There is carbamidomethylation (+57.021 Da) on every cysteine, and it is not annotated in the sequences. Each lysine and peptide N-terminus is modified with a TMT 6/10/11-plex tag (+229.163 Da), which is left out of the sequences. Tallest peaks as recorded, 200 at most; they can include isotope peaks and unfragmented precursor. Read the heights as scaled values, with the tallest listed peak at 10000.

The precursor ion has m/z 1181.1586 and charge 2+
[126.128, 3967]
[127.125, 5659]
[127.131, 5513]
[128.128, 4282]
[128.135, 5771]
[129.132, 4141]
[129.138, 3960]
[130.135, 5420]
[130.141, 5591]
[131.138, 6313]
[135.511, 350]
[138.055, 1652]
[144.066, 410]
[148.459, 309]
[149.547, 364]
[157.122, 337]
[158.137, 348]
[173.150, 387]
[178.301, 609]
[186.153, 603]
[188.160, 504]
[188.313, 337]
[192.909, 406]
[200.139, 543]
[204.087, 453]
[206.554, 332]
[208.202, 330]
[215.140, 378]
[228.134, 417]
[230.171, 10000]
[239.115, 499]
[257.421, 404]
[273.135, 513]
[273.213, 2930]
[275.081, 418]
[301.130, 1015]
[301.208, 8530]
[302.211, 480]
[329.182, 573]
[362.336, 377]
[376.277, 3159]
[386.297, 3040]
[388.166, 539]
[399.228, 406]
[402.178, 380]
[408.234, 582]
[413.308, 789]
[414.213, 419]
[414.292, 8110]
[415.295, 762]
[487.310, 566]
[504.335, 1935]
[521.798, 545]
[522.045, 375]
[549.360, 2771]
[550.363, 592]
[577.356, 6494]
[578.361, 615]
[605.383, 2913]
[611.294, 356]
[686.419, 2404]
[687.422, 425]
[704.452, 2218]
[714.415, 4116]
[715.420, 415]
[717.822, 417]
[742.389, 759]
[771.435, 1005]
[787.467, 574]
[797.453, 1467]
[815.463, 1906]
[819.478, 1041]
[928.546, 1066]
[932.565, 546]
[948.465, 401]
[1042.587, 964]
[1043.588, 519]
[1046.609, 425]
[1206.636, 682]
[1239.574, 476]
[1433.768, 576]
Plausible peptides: {"AIYHTLNLCNIDVTQK": 0.99}
Modified residues: only the fixed ones
Theoretical neutral mass: 2360.2928 Da
Precursor error: +4.2 ppm
Bond coverage: 15 of 15
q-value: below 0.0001
Protein: V-type proton ATPase 116 kDa subunit a 1 (Atp6v0a1, Q9Z1G4)
Residues: 309-324
Organism: Mus musculus
Precursor neutral mass: 2360.303 Da
Annotated peaks:
| m/z | ion |
|---|---|
| 126.128 | reporter |
| 127.125 | reporter |
| 127.131 | reporter |
| 128.128 | reporter |
| 128.135 | reporter |
| 129.132 | reporter |
| 129.138 | reporter |
| 130.135 | reporter |
| 130.141 | reporter |
| 131.138 | reporter |
| 200.139 | int(LN-CO) |
| 215.140 | int(TL) |
| 228.134 | int(LN) |
| 230.171 | cleaved tag |
| 239.115 | int(HT) |
| 273.135 | int(YH-CO) |
| 273.213 | a1 |
| 275.081 | int(CN) |
| 301.130 | int(YH) |
| 301.208 | b1 |
| 302.211 | b1 13C |
| 329.182 | int(TLN) |
| 376.277 | y1 |
| 386.297 | a2 |
| 388.166 | int(NLC) |
| 402.178 | int(YHT) |
| 414.213 | int(IYH) |
| 414.292 | b2 |
| 415.295 | b2 13C |
| 487.310 | y2-NH3 |
| 504.335 | y2 |
| 549.360 | a3 |
| 550.363 | a3 13C |
| 577.356 | b3 |
| 578.361 | b3 13C |
| 605.383 | y3 |
| 686.419 | a4 |
| 687.422 | a4 13C |
| 704.452 | y4 |
| 714.415 | b4 |
| 715.420 | b4 13C |
| 787.467 | a5 |
| 797.453 | b5-H2O |
| 815.463 | b5 |
| 819.478 | y5 |
| 928.546 | b6 |
| 932.565 | y6 |
| 1042.587 | b7 |
| 1043.588 | b7 13C |
| 1046.609 | y7 |
| 1206.636 | y8 |
| 1433.768 | y10 |

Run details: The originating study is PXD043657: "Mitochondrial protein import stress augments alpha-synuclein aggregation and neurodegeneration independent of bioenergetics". Origin (species): Mus musculus. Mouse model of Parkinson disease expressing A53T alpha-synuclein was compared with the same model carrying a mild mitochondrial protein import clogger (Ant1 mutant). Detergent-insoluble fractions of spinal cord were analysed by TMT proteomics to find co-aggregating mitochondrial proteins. Conditions of this sample: material: spinal cord, Triton X-100 insoluble fraction; extract: 0.5% Triton X-100 insoluble fraction. Digestion: trypsin. The instrument used was Orbitrap Fusion Lumos.